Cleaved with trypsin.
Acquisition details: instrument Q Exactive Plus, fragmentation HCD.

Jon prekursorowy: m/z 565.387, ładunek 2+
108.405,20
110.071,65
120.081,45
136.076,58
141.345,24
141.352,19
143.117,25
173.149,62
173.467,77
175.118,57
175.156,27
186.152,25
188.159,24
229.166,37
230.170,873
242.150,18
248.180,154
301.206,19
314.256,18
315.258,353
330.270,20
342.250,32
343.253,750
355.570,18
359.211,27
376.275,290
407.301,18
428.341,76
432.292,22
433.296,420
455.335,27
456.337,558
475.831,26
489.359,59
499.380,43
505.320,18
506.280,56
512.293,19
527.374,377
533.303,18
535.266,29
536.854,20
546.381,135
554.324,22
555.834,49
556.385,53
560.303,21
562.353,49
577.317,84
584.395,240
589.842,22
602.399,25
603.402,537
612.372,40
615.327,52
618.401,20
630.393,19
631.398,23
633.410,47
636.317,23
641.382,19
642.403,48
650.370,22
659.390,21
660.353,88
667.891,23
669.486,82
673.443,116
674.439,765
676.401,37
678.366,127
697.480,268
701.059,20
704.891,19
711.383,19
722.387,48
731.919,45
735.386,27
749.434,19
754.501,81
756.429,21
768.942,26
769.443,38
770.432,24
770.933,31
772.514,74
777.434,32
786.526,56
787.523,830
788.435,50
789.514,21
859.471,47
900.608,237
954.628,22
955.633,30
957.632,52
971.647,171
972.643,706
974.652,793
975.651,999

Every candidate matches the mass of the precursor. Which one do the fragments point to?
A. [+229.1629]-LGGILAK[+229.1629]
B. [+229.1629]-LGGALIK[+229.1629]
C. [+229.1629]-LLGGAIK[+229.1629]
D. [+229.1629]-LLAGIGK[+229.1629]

Answer: D
b and y ions matched in the spectrum: 4 for A, 5 for B, 7 for C and 12 for D.

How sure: 0.99
Interpreted peaks: {"tag ion": 230.170, "y6": 787.523, "y5": 674.439, "b1": 343.253, "b2": 456.337, "y4": 603.402, "y2": 433.296, "b3": 527.374, "a1": 315.258, "y1": 376.275, "b5": 697.480, "b4": 584.395, "y3": 546.381, "a5": 669.486, "b6": 754.501, "a2": 428.341, "p-18(2+)": 556.385, "a3": 499.380, "internal LAG": 242.150}